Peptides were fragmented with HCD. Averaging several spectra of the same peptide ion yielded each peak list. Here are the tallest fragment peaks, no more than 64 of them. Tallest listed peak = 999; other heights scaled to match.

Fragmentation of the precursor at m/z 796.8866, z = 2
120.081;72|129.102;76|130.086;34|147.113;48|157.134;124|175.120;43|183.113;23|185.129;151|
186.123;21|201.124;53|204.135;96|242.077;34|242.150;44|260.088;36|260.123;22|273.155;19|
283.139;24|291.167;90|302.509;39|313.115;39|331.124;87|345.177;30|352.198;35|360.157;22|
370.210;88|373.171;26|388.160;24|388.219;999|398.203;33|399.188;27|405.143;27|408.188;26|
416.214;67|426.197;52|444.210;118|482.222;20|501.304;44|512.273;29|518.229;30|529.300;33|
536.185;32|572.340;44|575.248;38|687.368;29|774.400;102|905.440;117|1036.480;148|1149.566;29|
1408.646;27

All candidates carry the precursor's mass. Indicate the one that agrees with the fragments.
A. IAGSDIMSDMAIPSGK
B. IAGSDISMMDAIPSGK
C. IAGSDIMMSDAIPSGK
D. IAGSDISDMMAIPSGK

Answer C: IAGSDIMMSDAIPSGK.

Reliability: 99%
Interpreted peaks:
129.102 → y1-H2O
130.086 → y1-NH3
147.113 → y1
157.134 → a2
185.129 → b2
186.123 → y2-H2O
204.135 → y2
242.077 → internal GSD-H2O
242.150 → b3
260.088 → internal GSD
273.155 → y3-H2O
291.167 → y3
331.124 → internal AGSD
360.157 → internal DIM
370.210 → y4-H2O
373.171 → internal GSDI
388.219 → y4
405.143 → internal MSDA
416.214 → a5
426.197 → b5-H2O
444.210 → b5
501.304 → y5
572.340 → y6
687.368 → y7
774.400 → y8
905.440 → y9
1036.480 → y10
1149.566 → y11
1408.646 → y14